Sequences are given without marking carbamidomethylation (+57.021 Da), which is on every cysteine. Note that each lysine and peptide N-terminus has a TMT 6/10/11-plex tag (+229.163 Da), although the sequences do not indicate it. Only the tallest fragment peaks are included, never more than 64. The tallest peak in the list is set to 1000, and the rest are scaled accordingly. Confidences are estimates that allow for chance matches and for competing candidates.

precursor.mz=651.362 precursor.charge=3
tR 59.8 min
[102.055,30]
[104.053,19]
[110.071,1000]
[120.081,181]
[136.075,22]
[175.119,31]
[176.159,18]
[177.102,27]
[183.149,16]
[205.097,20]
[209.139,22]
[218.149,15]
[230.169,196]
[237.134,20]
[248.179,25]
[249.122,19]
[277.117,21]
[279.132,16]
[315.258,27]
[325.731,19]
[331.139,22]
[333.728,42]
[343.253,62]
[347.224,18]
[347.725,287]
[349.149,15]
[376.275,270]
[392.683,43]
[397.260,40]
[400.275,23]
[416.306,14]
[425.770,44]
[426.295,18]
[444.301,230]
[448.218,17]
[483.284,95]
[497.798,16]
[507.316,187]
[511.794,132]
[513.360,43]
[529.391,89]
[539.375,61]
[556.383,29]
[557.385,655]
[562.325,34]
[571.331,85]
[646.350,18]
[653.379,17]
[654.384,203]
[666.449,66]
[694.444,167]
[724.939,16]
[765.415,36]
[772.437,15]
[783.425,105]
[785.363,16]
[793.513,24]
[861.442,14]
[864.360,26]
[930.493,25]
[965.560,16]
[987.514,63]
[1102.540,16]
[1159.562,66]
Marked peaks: 376.275 y1 | 507.316 y2 | 654.384 y3 | 783.425 y4 | 930.493 y5 | 987.514 y6 | 1102.540 y7 | 1159.562 y8 | 343.253 b1 | 444.301 b2 | 557.385 b3 | 694.444 b4 | 347.725 b4²⁺ | 793.513 b5 | 397.260 b5²⁺ | 425.770 b6²⁺ | 965.560 b7 | 483.284 b7²⁺ | 511.794 b8²⁺ | 765.415 y4-H2O | 426.295 b2-H2O | 539.375 b3-H2O | 315.258 a1 | 416.306 a2 | 529.391 a3 | 666.449 a4 | 177.102 GF-CO internal | 205.097 GF internal | 209.139 HV-CO internal | 237.134 HV internal | 249.122 FE-CO internal | 277.117 FE internal | 102.055 E immonium | 104.053 M immonium | 110.071 H immonium | 120.081 F immonium | 230.169 whole tag
Candidate sequences:
1) LTLHVGDGFEFMK [99%]
Modifications: only the fixed ones
Monoisotopic mass: 1951.0643 Da
Matched intensity: 87%
Backbone bonds with an ion: 12 of 12
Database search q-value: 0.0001
Source protein: Spermidine synthase (SRM, P19623)
Location: 149-161
Taxon: Homo sapiens
Precursor neutral mass: 1951.064 Da

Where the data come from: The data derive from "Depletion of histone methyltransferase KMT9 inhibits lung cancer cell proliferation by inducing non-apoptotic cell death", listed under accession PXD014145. Organism(s): Homo sapiens. Conditions of this sample: strain: A549; material: cells; time: 3 days after transfection; medium: DMEM with 10% fetal calf serum; mixed conditions: siControl and siKMT9alpha knock-down, 4 replicates each. enzyme=trypsin. The mass spectrometer used was Q Exactive, with HCD as the fragmentation method.